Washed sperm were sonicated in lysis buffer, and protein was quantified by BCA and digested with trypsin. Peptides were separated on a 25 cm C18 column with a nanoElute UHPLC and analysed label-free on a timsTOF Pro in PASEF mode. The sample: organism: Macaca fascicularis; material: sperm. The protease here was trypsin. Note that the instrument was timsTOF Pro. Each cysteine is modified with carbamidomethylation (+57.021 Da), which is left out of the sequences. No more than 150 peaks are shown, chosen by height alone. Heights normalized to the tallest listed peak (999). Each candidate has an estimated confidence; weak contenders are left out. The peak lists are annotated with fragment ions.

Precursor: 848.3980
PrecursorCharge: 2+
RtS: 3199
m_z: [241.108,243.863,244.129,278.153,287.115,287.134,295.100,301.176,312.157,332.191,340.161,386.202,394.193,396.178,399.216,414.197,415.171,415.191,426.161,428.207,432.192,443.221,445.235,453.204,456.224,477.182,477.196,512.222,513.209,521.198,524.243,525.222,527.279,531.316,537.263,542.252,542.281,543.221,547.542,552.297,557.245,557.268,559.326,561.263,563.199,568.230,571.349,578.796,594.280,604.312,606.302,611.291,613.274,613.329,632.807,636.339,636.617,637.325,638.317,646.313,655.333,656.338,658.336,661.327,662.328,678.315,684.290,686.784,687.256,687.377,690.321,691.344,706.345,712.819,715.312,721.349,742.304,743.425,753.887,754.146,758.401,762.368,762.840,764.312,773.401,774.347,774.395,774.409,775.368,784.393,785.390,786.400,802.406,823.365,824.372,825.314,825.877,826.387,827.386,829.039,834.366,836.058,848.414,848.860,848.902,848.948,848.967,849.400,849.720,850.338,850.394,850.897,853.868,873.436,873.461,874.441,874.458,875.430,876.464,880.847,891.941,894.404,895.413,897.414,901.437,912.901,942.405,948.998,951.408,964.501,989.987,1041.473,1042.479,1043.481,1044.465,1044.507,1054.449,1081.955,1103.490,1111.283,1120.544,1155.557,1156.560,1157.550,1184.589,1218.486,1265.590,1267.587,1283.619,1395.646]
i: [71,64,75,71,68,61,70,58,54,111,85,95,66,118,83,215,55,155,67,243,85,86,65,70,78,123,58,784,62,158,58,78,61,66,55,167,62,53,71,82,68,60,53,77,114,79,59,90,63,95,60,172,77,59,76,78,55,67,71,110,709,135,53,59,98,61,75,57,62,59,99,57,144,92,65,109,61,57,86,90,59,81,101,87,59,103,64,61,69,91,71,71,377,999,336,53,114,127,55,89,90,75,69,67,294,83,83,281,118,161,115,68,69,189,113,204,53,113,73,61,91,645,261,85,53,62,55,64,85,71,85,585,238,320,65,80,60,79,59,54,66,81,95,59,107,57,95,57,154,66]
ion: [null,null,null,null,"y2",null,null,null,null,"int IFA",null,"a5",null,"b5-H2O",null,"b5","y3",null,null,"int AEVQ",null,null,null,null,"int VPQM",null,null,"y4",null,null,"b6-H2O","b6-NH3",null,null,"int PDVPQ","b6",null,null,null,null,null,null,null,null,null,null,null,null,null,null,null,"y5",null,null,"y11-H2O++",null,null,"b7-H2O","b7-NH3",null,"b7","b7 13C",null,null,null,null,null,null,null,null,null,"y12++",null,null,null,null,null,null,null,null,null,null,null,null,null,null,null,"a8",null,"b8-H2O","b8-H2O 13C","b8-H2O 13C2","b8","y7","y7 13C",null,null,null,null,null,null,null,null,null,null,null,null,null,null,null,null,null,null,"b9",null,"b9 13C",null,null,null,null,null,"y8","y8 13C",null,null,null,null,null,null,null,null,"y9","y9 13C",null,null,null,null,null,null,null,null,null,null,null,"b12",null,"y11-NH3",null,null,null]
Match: GGAEVQIFAPDVPQMH
Conf.: very strong, 99%
Other contenders: none close
Formula: C75H114N20O23S
Explained intensity: 44%
Bonds covered: 10 of 15
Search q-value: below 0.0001
Precursor neutral mass: 1694.781 Da
Cleavage: one end was not made by the enzyme
Order not shown by the fragments: G1-E4, P10-D11, M15-H16